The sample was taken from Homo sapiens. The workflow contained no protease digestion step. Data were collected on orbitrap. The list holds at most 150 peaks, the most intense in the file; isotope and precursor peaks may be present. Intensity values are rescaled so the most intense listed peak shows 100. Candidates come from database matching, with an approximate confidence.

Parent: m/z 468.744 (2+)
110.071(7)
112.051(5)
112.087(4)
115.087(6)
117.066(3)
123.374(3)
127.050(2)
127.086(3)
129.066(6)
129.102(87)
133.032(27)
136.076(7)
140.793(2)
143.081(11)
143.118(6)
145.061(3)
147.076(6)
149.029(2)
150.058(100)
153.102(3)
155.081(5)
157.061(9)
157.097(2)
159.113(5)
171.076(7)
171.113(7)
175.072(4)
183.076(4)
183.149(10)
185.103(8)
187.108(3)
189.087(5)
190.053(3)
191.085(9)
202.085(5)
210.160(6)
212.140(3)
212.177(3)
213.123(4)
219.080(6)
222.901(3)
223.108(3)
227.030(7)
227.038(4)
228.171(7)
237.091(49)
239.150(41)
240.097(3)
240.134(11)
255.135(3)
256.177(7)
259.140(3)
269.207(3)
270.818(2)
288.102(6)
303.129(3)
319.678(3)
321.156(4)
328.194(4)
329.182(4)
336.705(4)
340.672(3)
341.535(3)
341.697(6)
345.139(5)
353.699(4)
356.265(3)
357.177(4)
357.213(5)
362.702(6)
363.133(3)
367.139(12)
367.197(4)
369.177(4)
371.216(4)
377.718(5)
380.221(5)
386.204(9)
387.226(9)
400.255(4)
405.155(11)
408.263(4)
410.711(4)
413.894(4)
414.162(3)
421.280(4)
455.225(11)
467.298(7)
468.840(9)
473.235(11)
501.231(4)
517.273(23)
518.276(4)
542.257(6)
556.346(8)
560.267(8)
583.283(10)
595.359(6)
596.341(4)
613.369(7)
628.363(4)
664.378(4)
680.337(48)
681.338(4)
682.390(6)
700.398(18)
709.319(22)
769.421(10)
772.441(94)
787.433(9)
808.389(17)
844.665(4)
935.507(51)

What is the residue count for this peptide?
It has 9 residues.

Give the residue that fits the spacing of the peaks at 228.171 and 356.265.
With a residue mass of 128.095, lysine (K) matches the gap of 128.094.

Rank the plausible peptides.
KVKEAGSSM, near certain

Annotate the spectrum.
150.058 (y1), 237.091 (y2), 709.319 (y7), 808.389 (y8), 228.171 (b2), 356.265 (b3), 556.346 (b5), 613.369 (b6), 700.398 (b7), 787.433 (b8), 219.080 (y2-H2O), 363.133 (y4-H2O), 210.160 (b2-H2O), 595.359 (b6-H2O), 596.341 (b6-NH3), 682.390 (b7-H2O), 341.697 (b7-H2O++), 769.421 (b8-H2O), 303.129 (AGSS internal), 329.182 (KEA internal), 345.139 (EAGS internal), 357.213 (VKE internal), 386.204 (KEAG internal)

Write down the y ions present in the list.
y1, y2, y7 and y8.

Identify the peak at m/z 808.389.
What appears at m/z 808.389 is y8, namely the last 8 residues (VKEAGSSM), charge 1+.

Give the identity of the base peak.
m/z 150.058 corresponds to y1, i.e. the last residue (M), charge 1+.

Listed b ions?
b2, b3, b5, b6, b7 and b8.